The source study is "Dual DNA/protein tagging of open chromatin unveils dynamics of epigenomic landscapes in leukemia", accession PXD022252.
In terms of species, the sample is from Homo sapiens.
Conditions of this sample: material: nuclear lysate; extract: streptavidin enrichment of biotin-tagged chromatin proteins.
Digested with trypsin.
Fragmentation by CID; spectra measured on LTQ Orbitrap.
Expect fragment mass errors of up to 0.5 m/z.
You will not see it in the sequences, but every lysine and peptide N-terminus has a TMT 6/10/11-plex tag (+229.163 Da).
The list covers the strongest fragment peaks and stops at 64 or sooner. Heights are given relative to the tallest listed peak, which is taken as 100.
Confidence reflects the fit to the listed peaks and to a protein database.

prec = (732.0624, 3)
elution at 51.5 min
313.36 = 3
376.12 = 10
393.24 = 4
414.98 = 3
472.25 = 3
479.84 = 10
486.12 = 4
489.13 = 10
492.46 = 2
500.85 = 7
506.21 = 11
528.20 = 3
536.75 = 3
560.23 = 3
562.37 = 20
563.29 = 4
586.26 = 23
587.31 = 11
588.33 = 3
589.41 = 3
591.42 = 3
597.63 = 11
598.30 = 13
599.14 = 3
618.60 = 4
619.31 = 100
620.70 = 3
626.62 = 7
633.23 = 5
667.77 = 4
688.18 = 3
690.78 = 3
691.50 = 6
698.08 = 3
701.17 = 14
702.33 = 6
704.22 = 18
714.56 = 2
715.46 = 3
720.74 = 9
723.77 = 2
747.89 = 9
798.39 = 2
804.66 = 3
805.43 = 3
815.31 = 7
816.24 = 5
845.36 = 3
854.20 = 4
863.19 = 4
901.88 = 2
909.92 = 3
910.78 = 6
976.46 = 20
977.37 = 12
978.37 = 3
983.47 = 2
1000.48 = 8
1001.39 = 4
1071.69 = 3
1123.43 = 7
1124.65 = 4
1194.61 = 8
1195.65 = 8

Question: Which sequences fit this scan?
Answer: SATADTSIFAGQNDPLK, firm

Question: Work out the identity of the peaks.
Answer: 376.12 is y1 | 479.84 is b8-H2O²⁺ | 489.13 is b3 or y2 | 560.23 is b4 | 562.37 is b9²⁺ | 586.26 is y3 | 587.31 is y3+i | 598.30 is b10²⁺ | 815.31 is y5 | 909.92 is b16²⁺ | 976.46 is b8 | 977.37 is b8+i | 1000.48 is y7 | 1001.39 is y7+i | 1123.43 is b9 | 1194.61 is b10